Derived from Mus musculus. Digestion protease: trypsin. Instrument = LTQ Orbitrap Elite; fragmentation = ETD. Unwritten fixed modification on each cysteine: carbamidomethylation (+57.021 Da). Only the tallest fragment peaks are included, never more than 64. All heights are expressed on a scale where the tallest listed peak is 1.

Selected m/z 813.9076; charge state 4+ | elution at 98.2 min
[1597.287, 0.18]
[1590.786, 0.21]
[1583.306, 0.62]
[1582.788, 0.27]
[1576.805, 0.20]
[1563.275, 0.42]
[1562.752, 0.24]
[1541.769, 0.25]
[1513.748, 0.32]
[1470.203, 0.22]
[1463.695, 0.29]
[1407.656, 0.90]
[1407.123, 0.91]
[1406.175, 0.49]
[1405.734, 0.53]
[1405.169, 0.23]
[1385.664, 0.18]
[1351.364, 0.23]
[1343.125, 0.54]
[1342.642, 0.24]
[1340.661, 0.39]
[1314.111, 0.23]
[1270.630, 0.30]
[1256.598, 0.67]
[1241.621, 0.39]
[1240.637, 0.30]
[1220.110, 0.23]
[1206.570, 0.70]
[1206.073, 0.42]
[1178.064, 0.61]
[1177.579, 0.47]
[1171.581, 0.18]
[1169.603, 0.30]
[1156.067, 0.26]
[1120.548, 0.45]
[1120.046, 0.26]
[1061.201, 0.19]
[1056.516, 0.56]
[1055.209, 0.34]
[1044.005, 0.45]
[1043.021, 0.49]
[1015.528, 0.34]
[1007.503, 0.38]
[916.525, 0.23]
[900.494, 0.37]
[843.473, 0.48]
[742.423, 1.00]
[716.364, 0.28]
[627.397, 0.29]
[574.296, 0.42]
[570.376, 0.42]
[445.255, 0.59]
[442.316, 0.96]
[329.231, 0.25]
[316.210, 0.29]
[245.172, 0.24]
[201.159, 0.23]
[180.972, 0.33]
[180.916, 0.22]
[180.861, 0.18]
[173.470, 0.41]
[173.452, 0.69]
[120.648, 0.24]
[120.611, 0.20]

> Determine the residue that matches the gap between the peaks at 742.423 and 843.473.
Taking the difference yields 101.050, in agreement with threonine (T), residue mass 101.048.

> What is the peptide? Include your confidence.
ARAEEAAGQLRQELCQAGGAGPDGTDGQLVVK
Match confidence: near certain, 99%
Also possible: none

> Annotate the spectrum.
329.231	z3
442.316	z4
570.376	z5
627.397	z6
742.423	z7
843.473	z8
900.494	z9
1015.528	z10
1169.603	z12
1240.637	z13
1120.548	z22^2+
1340.661	z27^2+
1405.169	z28^2+
1583.306	z31^2+
245.172	c2
316.210	c3
445.255	c4
574.296	c5
716.364	c7
1007.503	c19^2+
1043.021	c20^2+
1120.046	c22^2+
1177.579	c23^2+
1206.073	c24^2+
1256.598	c25^2+
1314.111	c26^2+
1342.642	c27^2+
1206.570	c24^2+ iso1

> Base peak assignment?
m/z 742.423 is labelled z7, which refers to the last 7 residues (DGQLVVK), charge 1+.